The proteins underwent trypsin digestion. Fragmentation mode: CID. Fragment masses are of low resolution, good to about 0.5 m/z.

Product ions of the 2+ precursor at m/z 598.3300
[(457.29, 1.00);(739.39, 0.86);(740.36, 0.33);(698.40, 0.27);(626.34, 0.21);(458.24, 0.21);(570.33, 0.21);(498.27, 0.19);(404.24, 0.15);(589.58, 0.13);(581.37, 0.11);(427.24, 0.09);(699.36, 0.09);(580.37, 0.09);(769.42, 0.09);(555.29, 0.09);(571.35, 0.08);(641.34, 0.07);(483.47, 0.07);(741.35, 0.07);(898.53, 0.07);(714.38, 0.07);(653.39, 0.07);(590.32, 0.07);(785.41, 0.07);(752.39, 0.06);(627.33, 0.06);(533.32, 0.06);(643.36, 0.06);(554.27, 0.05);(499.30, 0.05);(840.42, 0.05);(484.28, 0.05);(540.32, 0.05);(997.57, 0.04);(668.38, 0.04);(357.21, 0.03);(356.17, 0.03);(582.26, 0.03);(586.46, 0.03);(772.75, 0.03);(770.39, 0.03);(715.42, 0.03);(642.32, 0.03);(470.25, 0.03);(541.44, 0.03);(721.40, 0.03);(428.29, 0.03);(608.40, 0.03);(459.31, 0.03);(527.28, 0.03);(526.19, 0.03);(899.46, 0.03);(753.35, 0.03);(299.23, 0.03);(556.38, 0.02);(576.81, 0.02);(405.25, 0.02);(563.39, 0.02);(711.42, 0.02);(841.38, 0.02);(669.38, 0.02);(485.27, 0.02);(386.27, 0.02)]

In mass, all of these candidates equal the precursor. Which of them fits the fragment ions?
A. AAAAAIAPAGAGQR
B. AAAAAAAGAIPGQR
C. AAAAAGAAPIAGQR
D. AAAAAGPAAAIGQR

B (AAAAAAAGAIPGQR).

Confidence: very high
Peaks accounted for:
356.17 b5+
427.24 b6+
428.29 b6+ M+1
457.29 y4+
458.24 y4+ M+1
470.25 a7+
498.27 b7+
499.30 b7+ M+1
555.29 b8+
556.38 b8+ M+1
570.33 y5+
571.35 y5+ M+1
589.58 p-H2O++
608.40 b9-H2O+
626.34 b9+
627.33 b9+ M+1
641.34 y6+
642.32 y6+ M+1
698.40 y7+
699.36 y7+ M+1
711.42 a10+
721.40 b10-H2O+
739.39 b10+
740.36 b10+ M+1
752.39 y8-NH3+
753.35 y8-NH3+ M+1
769.42 y8+
770.39 y8+ M+1
840.42 y9+
841.38 y9+ M+1